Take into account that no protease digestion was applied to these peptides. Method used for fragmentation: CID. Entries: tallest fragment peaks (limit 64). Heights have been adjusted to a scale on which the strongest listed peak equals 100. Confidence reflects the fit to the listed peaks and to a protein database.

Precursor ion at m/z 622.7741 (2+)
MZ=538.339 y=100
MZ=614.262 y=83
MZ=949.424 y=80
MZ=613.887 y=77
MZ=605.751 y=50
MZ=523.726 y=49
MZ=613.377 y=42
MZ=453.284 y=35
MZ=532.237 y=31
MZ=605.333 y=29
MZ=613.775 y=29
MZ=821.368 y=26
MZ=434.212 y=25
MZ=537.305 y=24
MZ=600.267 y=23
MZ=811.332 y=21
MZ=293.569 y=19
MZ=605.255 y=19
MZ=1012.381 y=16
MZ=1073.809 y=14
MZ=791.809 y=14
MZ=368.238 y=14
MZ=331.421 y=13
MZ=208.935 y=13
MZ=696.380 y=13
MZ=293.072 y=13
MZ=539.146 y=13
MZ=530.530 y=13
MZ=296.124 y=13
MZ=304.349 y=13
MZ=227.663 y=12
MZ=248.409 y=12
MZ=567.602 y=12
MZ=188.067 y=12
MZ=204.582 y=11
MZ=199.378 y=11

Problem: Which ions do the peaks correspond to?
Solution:
mz,ion
296.124,y2
811.332,y6
434.212,b3
821.368,b6
949.424,b7
532.237,b8²⁺
523.726,b8-NH3²⁺
613.775,precursor-H2O²⁺
614.262,precursor-NH3²⁺

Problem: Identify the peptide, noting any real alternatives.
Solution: NYRSNWQNY
Confidence: very likely